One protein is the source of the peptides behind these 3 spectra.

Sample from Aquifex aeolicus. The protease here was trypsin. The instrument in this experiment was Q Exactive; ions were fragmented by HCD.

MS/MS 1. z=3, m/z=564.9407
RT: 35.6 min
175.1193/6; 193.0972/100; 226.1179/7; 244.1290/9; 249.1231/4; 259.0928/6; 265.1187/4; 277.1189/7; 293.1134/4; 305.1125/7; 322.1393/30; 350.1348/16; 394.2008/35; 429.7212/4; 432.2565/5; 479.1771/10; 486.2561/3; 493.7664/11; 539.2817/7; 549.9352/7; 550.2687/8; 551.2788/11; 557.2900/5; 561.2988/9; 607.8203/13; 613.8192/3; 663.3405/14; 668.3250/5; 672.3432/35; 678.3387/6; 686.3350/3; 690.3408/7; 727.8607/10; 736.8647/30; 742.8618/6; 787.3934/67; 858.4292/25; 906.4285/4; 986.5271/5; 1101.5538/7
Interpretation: [+57.0215]-YEEIDKAPEEKER - 0.85; alternatively none of these - 0.15
Labelled peaks:
175.1193/6 y1; 193.0972/100 a1; 226.1179/7 ?; 244.1290/9 internal DK; 249.1231/4 ?; 259.0928/6 internal EE; 265.1187/4 ?; 277.1189/7 ?; 293.1134/4 ?; 305.1125/7 ?; 322.1393/30 a2; 350.1348/16 b2; 394.2008/35 y6^2; 429.7212/4 y7^2; 432.2565/5 y3; 479.1771/10 b3; 486.2561/3 internal EIDK; 493.7664/11 y8^2; 539.2817/7 ?; 549.9352/7 ?; 550.2687/8 ?; 551.2788/11 y9^2; 557.2900/5 ?; 561.2988/9 y4; 607.8203/13 y10^2; 613.8192/3 ?; 663.3405/14 y11-H2O^2; 668.3250/5 ?; 672.3432/35 y11^2; 678.3387/6 ?; 686.3350/3 ?; 690.3408/7 y5; 727.8607/10 y12-H2O^2; 736.8647/30 y12^2; 742.8618/6 ?; 787.3934/67 y6; 858.4292/25 y7; 906.4285/4 b7; 986.5271/5 y8; 1101.5538/7 y9

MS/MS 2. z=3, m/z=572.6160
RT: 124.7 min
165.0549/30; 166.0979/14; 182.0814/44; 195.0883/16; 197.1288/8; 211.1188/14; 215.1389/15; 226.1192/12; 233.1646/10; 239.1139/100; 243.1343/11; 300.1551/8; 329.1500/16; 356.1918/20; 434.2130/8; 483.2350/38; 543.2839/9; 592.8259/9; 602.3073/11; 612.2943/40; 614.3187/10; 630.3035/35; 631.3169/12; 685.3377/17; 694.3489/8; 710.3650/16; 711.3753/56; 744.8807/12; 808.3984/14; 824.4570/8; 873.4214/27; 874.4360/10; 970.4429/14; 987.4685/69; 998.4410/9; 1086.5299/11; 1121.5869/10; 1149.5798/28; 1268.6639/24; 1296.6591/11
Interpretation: HTPFFVNYRPQFY - 0.99
Labelled peaks:
165.0549/30 ?; 166.0979/14 ?; 182.0814/44 y1; 195.0883/16 ?; 197.1288/8 ?; 211.1188/14 a2; 215.1389/15 ?; 226.1192/12 internal PQ; 233.1646/10 ?; 239.1139/100 b2; 243.1343/11 ?; 300.1551/8 ?; 329.1500/16 y2; 356.1918/20 ?; 434.2130/8 internal NYR; 483.2350/38 b4; 543.2839/9 ?; 592.8259/9 ?; 602.3073/11 a5; 612.2943/40 b5-H2O; 614.3187/10 ?; 630.3035/35 b5; 631.3169/12 ?; 685.3377/17 b11-H2O^2; 694.3489/8 b11^2; 710.3650/16 y5; 711.3753/56 ?; 744.8807/12 ?; 808.3984/14 ?; 824.4570/8 ?; 873.4214/27 y6; 874.4360/10 ?; 970.4429/14 y7-NH3; 987.4685/69 y7; 998.4410/9 ?; 1086.5299/11 y8; 1121.5869/10 ?; 1149.5798/28 ?; 1268.6639/24 ?; 1296.6591/11 ?

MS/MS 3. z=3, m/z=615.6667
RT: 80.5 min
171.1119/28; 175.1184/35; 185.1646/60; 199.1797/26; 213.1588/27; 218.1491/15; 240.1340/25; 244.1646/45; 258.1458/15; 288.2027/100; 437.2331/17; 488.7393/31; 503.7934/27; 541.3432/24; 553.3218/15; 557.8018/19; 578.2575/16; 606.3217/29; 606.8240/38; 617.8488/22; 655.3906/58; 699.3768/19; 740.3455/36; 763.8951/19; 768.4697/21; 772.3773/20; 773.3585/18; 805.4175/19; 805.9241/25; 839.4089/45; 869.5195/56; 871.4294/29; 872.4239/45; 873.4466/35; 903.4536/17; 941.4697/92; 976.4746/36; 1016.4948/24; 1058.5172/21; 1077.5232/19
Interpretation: RGITINITHVEYETAK - 0.99
Labelled peaks:
171.1119/28 ?; 175.1184/35 ?; 185.1646/60 ?; 199.1797/26 ?; 213.1588/27 ?; 218.1491/15 y2; 240.1340/25 ?; 244.1646/45 ?; 258.1458/15 ?; 288.2027/100 ?; 437.2331/17 ?; 488.7393/31 y8^2; 503.7934/27 b9^2; 541.3432/24 b5; 553.3218/15 b10^2; 557.8018/19 ?; 578.2575/16 ?; 606.3217/29 ?; 606.8240/38 ?; 617.8488/22 b11^2; 655.3906/58 b6; 699.3768/19 b12^2; 740.3455/36 y6; 763.8951/19 b13^2; 768.4697/21 b7; 772.3773/20 ?; 773.3585/18 ?; 805.4175/19 b14-H2O^2; 805.9241/25 b14-H2O^2 13C; 839.4089/45 y7; 869.5195/56 b8; 871.4294/29 ?; 872.4239/45 ?; 873.4466/35 ?; 903.4536/17 ?; 941.4697/92 ?; 976.4746/36 y8; 1016.4948/24 ?; 1058.5172/21 ?; 1077.5232/19 y9

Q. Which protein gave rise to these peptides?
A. Elongation factor Tu (tufA, O66429).

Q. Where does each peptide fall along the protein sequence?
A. YEEIDKAPEEKER (51-63), RGITINITHVEYETAK (63-78), HTPFFVNYRPQFY (330-342).

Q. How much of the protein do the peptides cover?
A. 10% of the sequence (41 out of 405 residues).